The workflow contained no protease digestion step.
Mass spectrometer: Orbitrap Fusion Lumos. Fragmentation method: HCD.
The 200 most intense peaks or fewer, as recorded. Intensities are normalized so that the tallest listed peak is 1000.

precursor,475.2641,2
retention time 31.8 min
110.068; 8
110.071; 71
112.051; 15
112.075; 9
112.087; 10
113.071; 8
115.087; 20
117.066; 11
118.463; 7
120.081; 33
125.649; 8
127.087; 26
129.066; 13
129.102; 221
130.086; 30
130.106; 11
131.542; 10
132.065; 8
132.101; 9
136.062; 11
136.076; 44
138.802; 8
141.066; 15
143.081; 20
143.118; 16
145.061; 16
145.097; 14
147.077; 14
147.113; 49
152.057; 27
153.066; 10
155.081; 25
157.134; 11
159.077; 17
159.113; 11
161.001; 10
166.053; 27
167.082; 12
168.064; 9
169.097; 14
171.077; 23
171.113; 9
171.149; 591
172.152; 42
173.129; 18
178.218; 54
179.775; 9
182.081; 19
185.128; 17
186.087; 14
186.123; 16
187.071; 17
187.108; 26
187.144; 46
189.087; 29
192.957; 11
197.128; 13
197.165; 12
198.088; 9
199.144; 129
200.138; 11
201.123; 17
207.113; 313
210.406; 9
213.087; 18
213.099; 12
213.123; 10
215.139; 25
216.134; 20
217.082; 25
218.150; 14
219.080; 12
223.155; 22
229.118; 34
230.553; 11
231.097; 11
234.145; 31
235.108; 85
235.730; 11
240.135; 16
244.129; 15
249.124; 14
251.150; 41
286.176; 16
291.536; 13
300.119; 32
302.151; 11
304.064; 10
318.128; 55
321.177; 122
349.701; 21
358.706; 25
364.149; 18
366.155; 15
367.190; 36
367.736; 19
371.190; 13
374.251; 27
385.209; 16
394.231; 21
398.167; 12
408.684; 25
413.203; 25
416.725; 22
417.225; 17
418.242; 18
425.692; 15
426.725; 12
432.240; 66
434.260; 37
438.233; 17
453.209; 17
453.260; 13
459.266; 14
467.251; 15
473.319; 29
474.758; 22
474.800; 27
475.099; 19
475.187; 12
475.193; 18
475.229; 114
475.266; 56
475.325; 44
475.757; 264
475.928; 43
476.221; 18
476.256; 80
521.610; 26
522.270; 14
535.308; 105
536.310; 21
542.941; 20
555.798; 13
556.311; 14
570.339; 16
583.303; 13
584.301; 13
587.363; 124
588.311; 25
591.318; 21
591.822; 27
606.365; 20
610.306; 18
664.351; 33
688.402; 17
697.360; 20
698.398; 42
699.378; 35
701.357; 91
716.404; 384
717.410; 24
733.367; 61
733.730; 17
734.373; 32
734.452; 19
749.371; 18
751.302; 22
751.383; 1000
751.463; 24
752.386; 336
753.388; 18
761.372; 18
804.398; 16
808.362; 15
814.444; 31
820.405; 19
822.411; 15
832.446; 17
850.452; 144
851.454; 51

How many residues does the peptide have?
9 residues in total.

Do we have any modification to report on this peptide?
No.

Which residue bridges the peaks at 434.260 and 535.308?
The match is threonine (T): gap 101.048, residue mass 101.048.

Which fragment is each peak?
129.102 y1-H2O+, 130.086 y1-NH3+, 130.106 y1-H2O+ isotope, 147.113 y1+, 159.113 VS-CO internal, 169.097 VS-H2O internal, 171.149 a2+, 172.152 a2+ isotope, 173.129 IS-CO internal, 187.108 VS internal, 187.144 TI-CO internal, 189.087 SE-CO internal, 197.128 TI-H2O internal, 199.144 b2+, 201.123 IS internal, 213.087 ET-H2O internal, 215.139 TI internal, 216.134 y2-H2O+, 217.082 SE internal, 231.097 ET internal, 234.145 y2+, 286.176 b3+, 300.119 SET-H2O internal, 318.128 SET internal, 321.177 y3+, 367.190 y7-H2O++, 416.725 y8-H2O++, 417.225 y8-H2O++ isotope, 434.260 y4+, 475.266 precursor++, 535.308 y5+, 536.310 y5+ isotope, 664.351 y6+, 733.367 y7-H2O+, 734.373 y7-H2O+ isotope, 751.383 y7+, 752.386 y7+ isotope, 753.388 y7+ 2nd isotope, 832.446 y8-H2O+, 850.452 y8+, 851.454 y8+ isotope

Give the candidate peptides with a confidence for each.
VVSETISSK
Confidence: 0.99
Another precursor seems to contribute: SFENVRAK, charge 2, m/z 475.76; its peaks: 218.150 y2+, 235.108 b2+, 364.149 b3+, 374.251 y3+, 473.319 y4+, 587.363 y5+, 716.404 y6+, 804.398 b7+